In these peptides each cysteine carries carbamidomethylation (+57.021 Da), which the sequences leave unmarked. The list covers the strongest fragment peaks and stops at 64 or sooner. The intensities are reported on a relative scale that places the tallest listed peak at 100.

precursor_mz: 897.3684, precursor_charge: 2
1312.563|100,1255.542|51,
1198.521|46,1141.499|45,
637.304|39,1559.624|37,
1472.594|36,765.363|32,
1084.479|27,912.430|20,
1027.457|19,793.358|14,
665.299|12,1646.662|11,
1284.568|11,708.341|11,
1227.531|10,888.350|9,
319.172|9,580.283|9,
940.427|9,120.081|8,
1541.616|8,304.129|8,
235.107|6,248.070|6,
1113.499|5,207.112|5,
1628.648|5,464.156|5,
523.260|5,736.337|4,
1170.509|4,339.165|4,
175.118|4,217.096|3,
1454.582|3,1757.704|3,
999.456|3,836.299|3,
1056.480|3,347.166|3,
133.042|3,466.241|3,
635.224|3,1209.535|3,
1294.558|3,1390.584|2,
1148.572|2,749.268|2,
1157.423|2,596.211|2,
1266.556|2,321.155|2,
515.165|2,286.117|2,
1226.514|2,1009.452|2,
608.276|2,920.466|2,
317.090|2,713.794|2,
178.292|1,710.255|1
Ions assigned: 120.081 -> imm F; 133.042 -> imm C(cam); 175.118 -> y1; 207.112 -> a2; 217.096 -> b2-H2O; 235.107 -> b2; 248.070 -> internal SC; 304.129 -> b3-H2O; 319.172 -> y3; 464.156 -> b4-H2O; 466.241 -> y4; 523.260 -> y5; 580.283 -> y6; 596.211 -> b6; 635.224 -> b7-H2O; 637.304 -> y7; 708.341 -> y8; 710.255 -> b8; 749.268 -> b9-H2O; 765.363 -> y9; 912.430 -> y10; 1009.452 -> y11-H2O; 1027.457 -> y11; 1084.479 -> y12; 1141.499 -> y13; 1157.423 -> b13; 1198.521 -> y14; 1255.542 -> y15; 1294.558 -> y16-H2O; 1312.563 -> y16; 1454.582 -> y17-H2O; 1472.594 -> y17; 1541.616 -> y18-H2O; 1559.624 -> y18; 1628.648 -> y19-H2O; 1646.662 -> y19
Top candidate: FSSCGGGGGS[Formyl]FGAGGGFGSR
Reliability: fair
Measured neutral mass: 1792.722 Da

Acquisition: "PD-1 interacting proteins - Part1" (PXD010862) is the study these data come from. Biological source: Mus musculus. Sample conditions: material: CD4+ effector T cells; extract: Strep-Tactin affinity purification of PD-1 complexes. Digestion: trypsin. The instrument in this experiment was Orbitrap Fusion Lumos. Peaks come from MaxQuant's processed lists, in which most multiply charged fragments are given as 1+.